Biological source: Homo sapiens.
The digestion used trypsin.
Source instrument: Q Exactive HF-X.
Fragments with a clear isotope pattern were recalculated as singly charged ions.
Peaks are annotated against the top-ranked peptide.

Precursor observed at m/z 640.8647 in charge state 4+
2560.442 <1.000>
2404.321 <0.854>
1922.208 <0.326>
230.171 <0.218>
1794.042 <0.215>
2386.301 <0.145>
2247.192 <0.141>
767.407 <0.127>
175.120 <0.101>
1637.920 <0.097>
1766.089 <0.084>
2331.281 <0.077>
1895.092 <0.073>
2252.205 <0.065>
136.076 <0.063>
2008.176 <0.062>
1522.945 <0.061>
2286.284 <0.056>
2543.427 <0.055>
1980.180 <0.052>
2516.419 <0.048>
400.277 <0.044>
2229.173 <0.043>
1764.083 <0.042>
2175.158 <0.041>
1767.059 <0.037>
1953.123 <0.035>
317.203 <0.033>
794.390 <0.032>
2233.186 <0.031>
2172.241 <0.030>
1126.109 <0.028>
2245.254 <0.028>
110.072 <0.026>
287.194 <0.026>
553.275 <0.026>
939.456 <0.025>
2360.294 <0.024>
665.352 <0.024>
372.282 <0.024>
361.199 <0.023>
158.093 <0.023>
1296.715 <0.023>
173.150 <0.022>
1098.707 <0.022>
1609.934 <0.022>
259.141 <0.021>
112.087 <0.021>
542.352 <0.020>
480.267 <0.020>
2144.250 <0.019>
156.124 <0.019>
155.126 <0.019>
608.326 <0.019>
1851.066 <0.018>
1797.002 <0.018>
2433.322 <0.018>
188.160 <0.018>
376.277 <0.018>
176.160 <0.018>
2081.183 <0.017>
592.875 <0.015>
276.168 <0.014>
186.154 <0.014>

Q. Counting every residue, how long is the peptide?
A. 16 residues.

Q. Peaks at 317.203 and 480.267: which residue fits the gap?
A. The gap is 163.064, which matches tyrosine (Y), residue mass 163.063.

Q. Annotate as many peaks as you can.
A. {"112.087": "imm. R-NH3", "136.076": "imm. Y", "158.093": "y1-NH3+", "175.120": "y1+", "230.171": "intact tag", "259.141": "y2-NH3+", "276.168": "y2+", "317.203": "b1+", "480.267": "b2+", "553.275": "y4+", "608.326": "b3+", "665.352": "b4+", "767.407": "y6+", "794.390": "b5+", "939.456": "y8+", "1296.715": "y9+", "1767.059": "y11+", "1794.042": "b10+", "1895.092": "b11+", "1953.123": "y13+", "1980.180": "a12+", "2008.176": "b12+", "2081.183": "y14+", "2560.442": "prec+"}

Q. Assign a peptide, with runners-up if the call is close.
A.
* (tmt)-SYQGELK(tmt)K(tmt)GDTIYNTR [near certain]

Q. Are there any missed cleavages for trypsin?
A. 2 skipped, after K7 and K8.

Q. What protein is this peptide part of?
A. Elongation factor G, mitochondrial (GFM1, Q96RP9), residues 373 to 388.

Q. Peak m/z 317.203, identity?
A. The annotation at m/z 317.203 is b1+, which stands for the first residue (S), charge 1+.

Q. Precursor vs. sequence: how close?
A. The mass error is +1.2 ppm, as the calculated m/z is 640.8639.